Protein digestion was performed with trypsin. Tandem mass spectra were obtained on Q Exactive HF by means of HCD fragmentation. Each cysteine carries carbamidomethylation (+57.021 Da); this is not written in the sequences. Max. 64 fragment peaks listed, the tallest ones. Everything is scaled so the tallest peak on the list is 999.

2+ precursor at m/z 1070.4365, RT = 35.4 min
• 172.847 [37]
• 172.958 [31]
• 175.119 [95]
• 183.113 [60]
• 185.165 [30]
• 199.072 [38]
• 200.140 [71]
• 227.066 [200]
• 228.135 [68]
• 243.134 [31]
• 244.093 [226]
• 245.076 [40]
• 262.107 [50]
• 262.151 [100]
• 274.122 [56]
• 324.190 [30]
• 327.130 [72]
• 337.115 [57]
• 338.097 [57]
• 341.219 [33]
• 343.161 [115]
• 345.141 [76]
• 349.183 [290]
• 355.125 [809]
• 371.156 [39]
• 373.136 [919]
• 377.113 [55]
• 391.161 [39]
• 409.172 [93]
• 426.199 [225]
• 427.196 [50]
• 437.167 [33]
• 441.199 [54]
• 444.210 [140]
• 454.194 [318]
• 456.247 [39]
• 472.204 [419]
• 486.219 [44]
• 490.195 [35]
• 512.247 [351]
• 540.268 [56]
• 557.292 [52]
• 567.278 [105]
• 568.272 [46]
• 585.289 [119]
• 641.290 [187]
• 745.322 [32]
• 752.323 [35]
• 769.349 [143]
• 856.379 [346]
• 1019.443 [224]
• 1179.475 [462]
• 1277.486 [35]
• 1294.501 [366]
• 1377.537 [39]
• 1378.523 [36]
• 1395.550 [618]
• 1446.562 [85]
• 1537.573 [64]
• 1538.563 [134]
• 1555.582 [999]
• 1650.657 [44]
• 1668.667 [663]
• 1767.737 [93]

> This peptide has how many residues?
It has 17 residues.

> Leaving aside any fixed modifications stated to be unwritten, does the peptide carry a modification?
Nope.

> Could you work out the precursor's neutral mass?
2138.858 Da = 2 × (m/z − 1.00728).

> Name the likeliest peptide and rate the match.
EDQVLCTDCYSQEYSSR (confidence 0.99)

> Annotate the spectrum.
ion	m/z
y1	175.119
int QV-CO	200.140
b2-H2O	227.066
int QV	228.135
int DQ	244.093
b2	245.076
y2	262.151
int LC	274.122
int QVL	341.219
int DQV	343.161
a3	345.141
y3	349.183
b3-H2O	355.125
b3	373.136
int CTD	377.113
a4	444.210
b4-H2O	454.194
int DQVL	456.247
b4	472.204
int LCTD	490.195
y4	512.247
a5	557.292
b5-H2O	567.278
b5	585.289
y5	641.290
b6	745.322
y6-NH3	752.323
y6	769.349
y7	856.379
y8	1019.443
y9	1179.475
y10-NH3	1277.486
y10	1294.501
y11-H2O	1377.537
y11-NH3	1378.523
y11	1395.550
y12-H2O	1537.573
y12-NH3	1538.563
y12	1555.582
y13-H2O	1650.657
y13	1668.667
y14	1767.737